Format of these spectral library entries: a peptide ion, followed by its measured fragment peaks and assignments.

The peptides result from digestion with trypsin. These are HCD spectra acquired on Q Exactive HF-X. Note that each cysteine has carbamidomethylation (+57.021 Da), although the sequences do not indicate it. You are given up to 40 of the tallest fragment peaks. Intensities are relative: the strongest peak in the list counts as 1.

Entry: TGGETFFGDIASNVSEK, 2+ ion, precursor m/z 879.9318
101.073/0.218
120.083/0.223 Imm-F
129.104/0.132 y1-18
133.088/0.170
136.078/0.314
147.115/0.153 y1
207.116/0.173
216.101/0.123 b3
228.137/0.110
235.110/0.413
240.101/0.133
242.153/0.143
257.127/0.133
345.145/0.175 b4
363.193/0.142 y3
480.253/0.121
481.254/0.190
520.318/0.120
575.252/0.173 b6-18
663.338/0.153 y6
676.376/0.241
677.378/1.000
734.375/0.213 y7
847.466/0.112 y8
852.425/0.106
888.456/0.147
952.448/0.190
953.452/0.203
959.506/0.178
960.008/0.230
1019.514/0.500 y10
1039.589/0.155
1052.529/0.111
1086.556/0.139
1136.541/0.147
1166.583/0.447 y11
1283.610/0.153
1313.658/0.195 y12
1411.674/0.164
1414.698/0.109 y13
Confidence in the match: 90%